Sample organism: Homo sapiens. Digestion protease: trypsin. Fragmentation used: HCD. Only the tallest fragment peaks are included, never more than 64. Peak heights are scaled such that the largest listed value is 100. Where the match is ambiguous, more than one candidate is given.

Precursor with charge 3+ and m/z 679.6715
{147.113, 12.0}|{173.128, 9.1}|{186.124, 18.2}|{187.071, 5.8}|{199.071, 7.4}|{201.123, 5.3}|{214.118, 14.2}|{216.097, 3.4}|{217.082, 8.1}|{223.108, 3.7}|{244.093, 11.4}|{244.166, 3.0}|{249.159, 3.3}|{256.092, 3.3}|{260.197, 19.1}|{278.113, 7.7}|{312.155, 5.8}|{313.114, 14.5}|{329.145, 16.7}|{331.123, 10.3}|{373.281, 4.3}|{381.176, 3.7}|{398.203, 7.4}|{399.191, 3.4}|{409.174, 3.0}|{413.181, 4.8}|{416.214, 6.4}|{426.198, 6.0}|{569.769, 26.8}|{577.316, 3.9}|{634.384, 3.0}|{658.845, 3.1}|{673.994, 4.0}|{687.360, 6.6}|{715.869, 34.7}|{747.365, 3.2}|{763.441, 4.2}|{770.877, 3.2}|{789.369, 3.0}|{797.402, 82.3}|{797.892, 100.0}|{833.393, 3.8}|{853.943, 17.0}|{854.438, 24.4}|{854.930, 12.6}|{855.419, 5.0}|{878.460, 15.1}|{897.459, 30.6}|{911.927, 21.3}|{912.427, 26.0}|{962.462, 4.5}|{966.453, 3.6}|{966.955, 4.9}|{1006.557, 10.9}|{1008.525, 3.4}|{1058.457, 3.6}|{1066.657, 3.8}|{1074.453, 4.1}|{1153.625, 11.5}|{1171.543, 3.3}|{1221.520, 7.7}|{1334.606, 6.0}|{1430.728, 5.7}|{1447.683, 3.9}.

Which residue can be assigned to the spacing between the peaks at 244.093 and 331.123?
Observed 87.030, residue mass 87.032, matched to serine (S).

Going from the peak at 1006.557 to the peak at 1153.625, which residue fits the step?
The spacing of 147.068 matches phenylalanine (F), whose residue mass is 147.068.

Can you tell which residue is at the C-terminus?
It is lysine (K).

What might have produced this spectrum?
- GGESIYGGYFKDENFILK (confidence 0.99)

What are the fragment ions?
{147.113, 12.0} y1|{173.128, 9.1} internal SI-CO|{186.124, 18.2} n/a|{187.071, 5.8} internal GE|{199.071, 7.4} internal ES-H2O|{201.123, 5.3} internal SI|{214.118, 14.2} n/a|{216.097, 3.4} a3|{217.082, 8.1} internal ES|{223.108, 3.7} n/a|{244.093, 11.4} b3|{244.166, 3.0} n/a|{249.159, 3.3} n/a|{256.092, 3.3} n/a|{260.197, 19.1} y2|{278.113, 7.7} internal YGG|{312.155, 5.8} n/a|{313.114, 14.5} b4-H2O|{329.145, 16.7} n/a|{331.123, 10.3} b4|{373.281, 4.3} y3|{381.176, 3.7} n/a|{398.203, 7.4} n/a|{399.191, 3.4} n/a|{409.174, 3.0} n/a|{413.181, 4.8} n/a|{416.214, 6.4} n/a|{426.198, 6.0} b5-H2O|{569.769, 26.8} n/a|{577.316, 3.9} y9^2+|{634.384, 3.0} n/a|{658.845, 3.1} y10^2+|{673.994, 4.0} prec-NH3^3+|{687.360, 6.6} y11^2+|{715.869, 34.7} y12^2+|{747.365, 3.2} n/a|{763.441, 4.2} y6|{770.877, 3.2} n/a|{789.369, 3.0} n/a|{797.402, 82.3} y13^2+|{797.892, 100.0} n/a|{833.393, 3.8} n/a|{853.943, 17.0} y14^2+|{854.438, 24.4} y14^2+ isotope|{854.930, 12.6} n/a|{855.419, 5.0} n/a|{878.460, 15.1} y7|{897.459, 30.6} y15^2+|{911.927, 21.3} n/a|{912.427, 26.0} n/a|{962.462, 4.5} n/a|{966.453, 3.6} n/a|{966.955, 4.9} n/a|{1006.557, 10.9} y8|{1008.525, 3.4} n/a|{1058.457, 3.6} n/a|{1066.657, 3.8} n/a|{1074.453, 4.1} n/a|{1153.625, 11.5} y9|{1171.543, 3.3} n/a|{1221.520, 7.7} n/a|{1334.606, 6.0} n/a|{1430.728, 5.7} y12|{1447.683, 3.9} n/a.

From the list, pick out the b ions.
b3 and b4.